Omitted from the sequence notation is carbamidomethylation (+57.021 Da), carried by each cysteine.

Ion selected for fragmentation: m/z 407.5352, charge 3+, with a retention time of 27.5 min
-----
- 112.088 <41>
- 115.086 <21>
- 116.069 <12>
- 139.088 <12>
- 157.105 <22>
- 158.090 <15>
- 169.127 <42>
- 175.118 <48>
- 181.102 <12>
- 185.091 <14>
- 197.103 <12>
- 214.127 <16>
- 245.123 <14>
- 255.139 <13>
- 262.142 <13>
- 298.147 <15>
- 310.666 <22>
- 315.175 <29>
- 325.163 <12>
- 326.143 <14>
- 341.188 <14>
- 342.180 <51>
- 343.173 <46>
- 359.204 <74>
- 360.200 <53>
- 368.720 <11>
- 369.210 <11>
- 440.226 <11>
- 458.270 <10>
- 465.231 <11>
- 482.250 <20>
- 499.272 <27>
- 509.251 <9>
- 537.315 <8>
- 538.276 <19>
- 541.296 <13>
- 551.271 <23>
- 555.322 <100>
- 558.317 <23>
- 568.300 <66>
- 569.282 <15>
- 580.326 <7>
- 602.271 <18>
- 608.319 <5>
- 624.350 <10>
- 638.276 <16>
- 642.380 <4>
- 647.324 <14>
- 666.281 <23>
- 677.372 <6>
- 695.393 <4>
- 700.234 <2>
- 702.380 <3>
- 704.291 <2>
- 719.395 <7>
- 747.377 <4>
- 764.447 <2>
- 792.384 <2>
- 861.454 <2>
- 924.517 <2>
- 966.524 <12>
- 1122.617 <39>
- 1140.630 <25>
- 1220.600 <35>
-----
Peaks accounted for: {"175.118": "y1 +R", "359.204": "y3 +PS", "458.270": "y4 +V", "555.322": "y5 +P", "214.127": "b2 +RG", "343.173": "b3 +E", "499.272": "b4 +R", "666.281": "b5 +S[Phospho]", "158.090": "y1-NH3", "245.123": "y2-NH3", "341.188": "y3-H2O", "342.180": "y3-NH3", "537.315": "y5-H2O", "624.350": "y6-H3PO4", "966.524": "y9-H3PO4", "197.103": "b2-NH3", "325.163": "b3-H2O", "326.143": "b3-NH3", "482.250": "b4-NH3", "568.300": "b5-H3PO4", "861.454": "b8-H3PO4", "315.175": "a3", "638.276": "a5", "185.091": "internal PS", "112.088": "immonium R-NH3"}
Suggested sequence: RGERS[Phospho]PVPSR
ID confidence: very strong
Modified residues: phosphorylation on S5
Calculated mass: 1219.5823 Da
Precursor mass error: +1.2 ppm
Explained intensity: 55%
Cleavages seen: 7 of 9
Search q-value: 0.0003
Neutral mass: 1219.584 Da

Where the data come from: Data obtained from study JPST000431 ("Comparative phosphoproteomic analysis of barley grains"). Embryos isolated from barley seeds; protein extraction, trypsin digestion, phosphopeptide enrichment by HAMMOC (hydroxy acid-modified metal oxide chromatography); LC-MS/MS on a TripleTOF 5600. Conditions of this sample: organism: Hordeum vulgare; material: seed embryo; extract: phosphopeptide enrichment (HAMMOC). Proteins were subjected to digestion with trypsin. Data acquired on TripleTOF 5600.